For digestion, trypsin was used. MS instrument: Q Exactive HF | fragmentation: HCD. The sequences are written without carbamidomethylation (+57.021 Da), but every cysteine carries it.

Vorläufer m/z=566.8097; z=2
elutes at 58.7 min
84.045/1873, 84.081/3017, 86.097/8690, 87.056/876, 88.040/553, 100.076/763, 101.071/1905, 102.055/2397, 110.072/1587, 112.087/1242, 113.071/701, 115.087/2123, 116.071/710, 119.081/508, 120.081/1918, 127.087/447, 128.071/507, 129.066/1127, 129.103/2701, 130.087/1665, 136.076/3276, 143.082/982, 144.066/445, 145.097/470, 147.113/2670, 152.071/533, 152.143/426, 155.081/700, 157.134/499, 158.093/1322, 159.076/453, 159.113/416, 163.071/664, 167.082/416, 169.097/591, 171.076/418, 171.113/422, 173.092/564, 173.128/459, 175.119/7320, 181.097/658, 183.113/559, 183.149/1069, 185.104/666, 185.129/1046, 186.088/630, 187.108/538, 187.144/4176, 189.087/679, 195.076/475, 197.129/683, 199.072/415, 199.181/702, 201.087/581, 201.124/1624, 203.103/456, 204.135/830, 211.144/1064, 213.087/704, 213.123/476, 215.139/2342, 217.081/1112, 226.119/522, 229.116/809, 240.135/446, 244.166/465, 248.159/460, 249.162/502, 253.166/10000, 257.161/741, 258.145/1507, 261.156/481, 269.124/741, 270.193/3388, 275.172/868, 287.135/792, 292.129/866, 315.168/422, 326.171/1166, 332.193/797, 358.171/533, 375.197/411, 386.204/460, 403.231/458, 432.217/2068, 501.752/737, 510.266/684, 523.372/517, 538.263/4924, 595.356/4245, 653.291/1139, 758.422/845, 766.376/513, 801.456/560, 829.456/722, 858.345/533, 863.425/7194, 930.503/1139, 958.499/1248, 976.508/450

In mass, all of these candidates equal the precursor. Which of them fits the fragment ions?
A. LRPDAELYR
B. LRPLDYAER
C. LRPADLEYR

B - LRPLDYAER. For the b and y ions, the match counts are 8 for A, 13 for B and 7 for C.

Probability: 0.99
Interpreted peaks: 253.166 -> b(2)-NH3; 86.097 -> immonium L/I; 175.119 -> y(1); 863.425 -> y(7); 538.263 -> y(4); 595.356 -> b(5); 270.193 -> b(2); 136.076 -> immonium Y; 102.055 -> immonium E; 432.217 -> y(7)^2+; 84.045 -> immonium E-H2O; 201.124 -> LD-CO internal; 158.093 -> y(1)-NH3; 958.499 -> b(8); 112.087 -> immonium R-NH3; 326.171 -> PLD internal; 653.291 -> y(5); 930.503 -> a(8); 183.149 -> PL-CO internal; 211.144 -> PL internal; 758.422 -> b(6); 229.116 -> LD internal; 287.135 -> y(2)-NH3; 501.752 -> y(8)-NH3^2+; 829.456 -> b(7); 510.266 -> y(8)^2+; 201.087 -> AE internal; 173.092 -> AE-CO internal; 801.456 -> a(7); 88.040 -> immonium D; 358.171 -> y(3)-NH3; 766.376 -> y(6); 375.197 -> y(3)